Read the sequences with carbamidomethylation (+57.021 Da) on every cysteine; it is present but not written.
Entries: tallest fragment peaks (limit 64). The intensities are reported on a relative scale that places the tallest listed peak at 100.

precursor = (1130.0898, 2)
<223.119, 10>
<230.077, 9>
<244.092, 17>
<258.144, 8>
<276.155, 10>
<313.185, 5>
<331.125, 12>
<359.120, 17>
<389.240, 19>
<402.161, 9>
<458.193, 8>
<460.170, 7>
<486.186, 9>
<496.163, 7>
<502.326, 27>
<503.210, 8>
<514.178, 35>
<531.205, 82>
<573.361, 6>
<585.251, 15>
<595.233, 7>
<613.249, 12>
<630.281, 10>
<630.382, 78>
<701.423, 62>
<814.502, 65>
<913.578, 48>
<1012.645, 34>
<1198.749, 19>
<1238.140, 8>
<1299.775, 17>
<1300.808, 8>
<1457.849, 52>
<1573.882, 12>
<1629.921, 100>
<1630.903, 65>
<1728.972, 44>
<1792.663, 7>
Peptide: ATDNEVGDGTTSVVVLAGALIEK (high)
Chemical formula: C96H163N25O37 | Precursor mass error: +0.4 ppm | Bonds covered: 15 of 22 | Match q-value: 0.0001 | Residues the ladder does not order: A1-N4, G7-D8, G9-T10, S12-V13, E22-K23
Assigned peaks: 230.077 is internal-DN, 244.092 is internal-NE, 258.144 is y2-H2O, 276.155 is y2, 313.185 is internal-LAGA, 331.125 is internal-TDN, 359.120 is internal-DNE, 389.240 is y3, 402.161 is b4, 460.170 is internal-TDNE, 502.326 is y4, 503.210 is a5, 514.178 is b5-NH3, 531.205 is b5, 573.361 is y5, 613.249 is b6-NH3, 630.281 is b6, 630.382 is y6, 701.423 is y7, 814.502 is y8, 913.578 is y9, 1012.645 is y10, 1198.749 is y12, 1299.775 is y13, 1457.849 is y15, 1629.921 is y17, 1728.972 is y18

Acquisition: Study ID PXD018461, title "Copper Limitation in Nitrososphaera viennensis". Source species: Nitrososphaera viennensis EN76. Sample details: strain: EN76; material: cells; treatment: copper limitation (TETA chelator); time: 13 days; extract: TRIzol protein extract. Proteins were digested with trypsin. Note that the instrument was Q Exactive Plus. Charge deconvolution was applied to those fragments whose charge was readable.